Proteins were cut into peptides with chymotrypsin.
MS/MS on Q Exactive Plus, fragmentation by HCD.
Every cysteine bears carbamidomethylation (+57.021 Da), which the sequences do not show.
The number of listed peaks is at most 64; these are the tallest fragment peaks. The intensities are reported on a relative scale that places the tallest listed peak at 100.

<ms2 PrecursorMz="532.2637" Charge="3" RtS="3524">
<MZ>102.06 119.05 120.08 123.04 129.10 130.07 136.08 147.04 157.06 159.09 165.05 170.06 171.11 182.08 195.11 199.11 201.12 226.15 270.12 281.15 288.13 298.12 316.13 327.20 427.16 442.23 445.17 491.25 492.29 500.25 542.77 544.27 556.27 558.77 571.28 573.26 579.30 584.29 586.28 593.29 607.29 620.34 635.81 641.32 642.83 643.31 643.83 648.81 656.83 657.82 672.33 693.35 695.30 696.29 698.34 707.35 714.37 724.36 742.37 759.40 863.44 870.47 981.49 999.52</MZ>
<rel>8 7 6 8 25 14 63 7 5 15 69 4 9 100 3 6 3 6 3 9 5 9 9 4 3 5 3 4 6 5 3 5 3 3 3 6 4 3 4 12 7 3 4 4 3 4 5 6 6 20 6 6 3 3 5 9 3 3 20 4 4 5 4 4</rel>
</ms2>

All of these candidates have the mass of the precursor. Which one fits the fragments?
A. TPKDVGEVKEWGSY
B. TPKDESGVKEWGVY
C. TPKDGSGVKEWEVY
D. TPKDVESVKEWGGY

The answer is C.

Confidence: near certain
Peak assignments:
- 182.08: y1
- 281.15: y2
- 199.11: b2
- 327.20: b3
- 442.23: b4
- 586.28: b6
- 643.31: b7
- 742.37: b8
- 870.47: b9
- 999.52: b10
- 500.25: b10^2
- 593.29: b11^2
- 657.82: b12^2
- 707.35: b13^2
- 724.36: b8-18
- 981.49: b10-18
- 491.25: b10-18^2
- 584.29: b11-18^2
- 648.81: b12-18^2
- 698.34: b13-18^2
- 171.11: a2
- 226.15: int. PK
- 288.13: int. EW-28
- 298.12: int. EW-18
- 316.13: int. EW
- 427.16: int. EWE-18
- 445.17: int. EWE
- 573.26: int. KEWE
- 102.06: imm. E
- 136.08: imm. Y
- 159.09: imm. W